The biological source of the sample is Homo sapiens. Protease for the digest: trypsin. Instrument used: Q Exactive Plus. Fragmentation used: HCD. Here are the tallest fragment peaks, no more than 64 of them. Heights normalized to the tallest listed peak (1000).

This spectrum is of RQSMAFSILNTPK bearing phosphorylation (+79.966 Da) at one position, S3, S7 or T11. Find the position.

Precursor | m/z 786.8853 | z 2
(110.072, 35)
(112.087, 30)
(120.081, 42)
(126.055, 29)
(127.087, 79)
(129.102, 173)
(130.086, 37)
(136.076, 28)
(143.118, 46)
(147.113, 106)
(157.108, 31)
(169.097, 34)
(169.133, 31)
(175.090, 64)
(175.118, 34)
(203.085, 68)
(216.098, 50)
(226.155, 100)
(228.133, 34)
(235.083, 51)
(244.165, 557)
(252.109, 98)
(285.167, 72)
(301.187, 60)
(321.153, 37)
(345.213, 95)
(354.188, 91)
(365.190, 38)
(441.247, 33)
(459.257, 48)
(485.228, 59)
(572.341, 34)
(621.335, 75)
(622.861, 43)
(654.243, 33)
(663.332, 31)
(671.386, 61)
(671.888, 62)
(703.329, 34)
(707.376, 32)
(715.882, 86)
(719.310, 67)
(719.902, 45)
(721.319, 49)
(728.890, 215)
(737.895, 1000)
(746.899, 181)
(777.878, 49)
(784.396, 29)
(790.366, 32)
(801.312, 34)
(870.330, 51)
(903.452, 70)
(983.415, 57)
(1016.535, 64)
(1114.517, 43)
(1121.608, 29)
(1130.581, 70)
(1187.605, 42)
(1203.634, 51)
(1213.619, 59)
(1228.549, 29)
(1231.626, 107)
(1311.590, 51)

The peptide is RQS[Phospho]MAFSILNTPK; the site is S3. It is S3, and not S7, that fits b5 at 654.243, b6 at 801.312 and y10 at 1121.608. y3 at 345.213, y4 at 459.257 and b9 at 1114.517 can be explained by S3 but not by T11.

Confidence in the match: 0.99
Fragment ions: immonium R-NH3 (112.087) | immonium F (120.081) | y1-H2O (129.102) | y1-NH3 (130.086) | y1 (147.113) | int. MA-CO (175.090) | int. MA (203.085) | int. NT (216.098) | y2-H2O (226.155) | int. LN (228.133) | y2 (244.165) | b2 (285.167) | y3 (345.213) | b3-H3PO4 (354.188) | y4-H2O (441.247) | y4 (459.257) | b4-H3PO4 (485.228) | y5 (572.341) | b5 (654.243) | b6-H3PO4 (703.329) | precursor-H3PO4++ (737.895) | precursor-H2O++ (777.878) | b7-H3PO4 (790.366) | b6 (801.312) | b7-H2O (870.330) | b8-H3PO4 (903.452) | b8-H2O (983.415) | b9-H3PO4 (1016.535) | b9 (1114.517) | y10 (1121.608) | b10-H3PO4 (1130.581) | b10 (1228.549) | b11-H3PO4 (1231.626) | b11-H2O (1311.590)